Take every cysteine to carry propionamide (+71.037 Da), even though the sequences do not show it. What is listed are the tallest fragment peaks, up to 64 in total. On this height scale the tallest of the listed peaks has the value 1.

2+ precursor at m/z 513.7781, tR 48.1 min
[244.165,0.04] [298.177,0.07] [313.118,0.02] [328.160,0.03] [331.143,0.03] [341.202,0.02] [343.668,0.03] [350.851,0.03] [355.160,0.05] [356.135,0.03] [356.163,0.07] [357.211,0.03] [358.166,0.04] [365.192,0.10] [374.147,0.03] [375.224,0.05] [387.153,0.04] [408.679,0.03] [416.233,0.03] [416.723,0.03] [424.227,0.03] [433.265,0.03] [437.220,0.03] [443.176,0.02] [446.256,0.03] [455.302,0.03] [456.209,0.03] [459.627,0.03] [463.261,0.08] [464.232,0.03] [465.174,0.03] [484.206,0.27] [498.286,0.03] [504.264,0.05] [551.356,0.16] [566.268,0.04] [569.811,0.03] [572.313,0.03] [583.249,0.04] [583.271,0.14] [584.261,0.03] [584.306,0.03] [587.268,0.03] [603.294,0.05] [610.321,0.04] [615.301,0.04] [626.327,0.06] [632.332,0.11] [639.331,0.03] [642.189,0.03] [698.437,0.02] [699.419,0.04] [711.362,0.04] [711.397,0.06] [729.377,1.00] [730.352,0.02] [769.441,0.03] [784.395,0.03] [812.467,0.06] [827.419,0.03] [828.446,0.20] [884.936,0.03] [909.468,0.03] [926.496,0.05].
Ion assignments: [(375.22, "y3"), (504.26, "y4"), (632.33, "y5"), (729.38, "y6"), (365.19, "y6++"), (828.45, "y7"), (463.26, "y8++"), (298.18, "b3"), (357.21, "y3-H2O"), (615.30, "y5-NH3"), (711.36, "y6-H2O"), (355.16, "internal-PQE"), (387.15, "internal-QEE"), (484.21, "internal-PQEE"), (583.27, "internal-PQEEV")]
Proposed sequence: TPVPQEEVK 99%
Formula: C45H75N11O16 | Monoisotopic mass: 1025.5393 Da | Protein: Calcium-dependent secretion activator 1 (CADPS, Q9ULU8) | Location: 827-835 | Species: Homo sapiens | Neutral mass: 1025.542 Da | Stretches of unproven order: E7-K9

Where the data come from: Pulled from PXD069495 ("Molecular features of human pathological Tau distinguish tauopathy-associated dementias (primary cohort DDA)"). The sample derives from Homo sapiens. The sample: material: cerebral cortex; clinical group: chronic traumatic encephalopathy; extract: sarkosyl-insoluble fraction. The proteins underwent trypsin digestion. Acquisition instrument: timsTOF Pro.